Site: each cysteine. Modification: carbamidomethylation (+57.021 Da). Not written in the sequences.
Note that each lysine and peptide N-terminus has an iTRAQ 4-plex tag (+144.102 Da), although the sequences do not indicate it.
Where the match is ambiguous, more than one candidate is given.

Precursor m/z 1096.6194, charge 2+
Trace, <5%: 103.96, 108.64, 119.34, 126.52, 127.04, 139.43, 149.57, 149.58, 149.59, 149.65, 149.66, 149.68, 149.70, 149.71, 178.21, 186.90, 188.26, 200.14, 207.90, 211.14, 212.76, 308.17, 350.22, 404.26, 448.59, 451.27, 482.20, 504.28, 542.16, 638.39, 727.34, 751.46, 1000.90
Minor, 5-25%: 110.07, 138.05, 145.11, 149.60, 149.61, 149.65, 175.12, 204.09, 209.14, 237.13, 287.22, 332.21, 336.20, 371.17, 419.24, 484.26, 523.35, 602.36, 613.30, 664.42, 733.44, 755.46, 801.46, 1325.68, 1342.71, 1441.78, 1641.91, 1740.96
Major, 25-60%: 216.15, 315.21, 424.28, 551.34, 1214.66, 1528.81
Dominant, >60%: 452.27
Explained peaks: y1 +R at 175.12, y5 at 602.36, y10 at 1214.66, y11 +Q at 1342.71, y12 +V at 1441.78, y13 +S at 1528.81, y14 +L at 1641.91, y15 +V at 1740.96, b1 +A at 216.15, b2 +V at 315.21, b3 +H at 452.27, b4 +V at 551.34, b5 +L at 664.42, b6 +S at 751.46, y11-NH3 at 1325.68, b6-H2O at 733.44, a2 at 287.22, a3 at 424.28, a4 at 523.35, VH-CO internal at 209.14, PL internal at 211.14, VH internal at 237.13, VHV internal at 336.20, HVL internal at 350.22, PLC internal at 371.17, PLCL internal at 484.26, PLCLE internal at 613.30, PLCLEN internal at 727.34, imm. H at 110.07, tag ion at 145.11
What it could be:
1) AVHVLSVQPLCLENLSLR: 99%
Molecular formula: C94[13C]3H166N27[15N]O27S
Error: -1.2 ppm
Matched intensity: 76%
Cleavages seen: 10 of 17
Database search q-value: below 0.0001
Organism: Mus musculus
Residues whose order the peaks leave open: P9-E13, N14-L17

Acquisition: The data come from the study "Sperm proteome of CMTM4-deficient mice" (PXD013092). The analysed material came from Mus musculus. Conditions of this sample: material: sperm; itraq mix: Cmtm4 knockout and wild type. Digestion protease: trypsin. What were the spectra measured on? Q Exactive.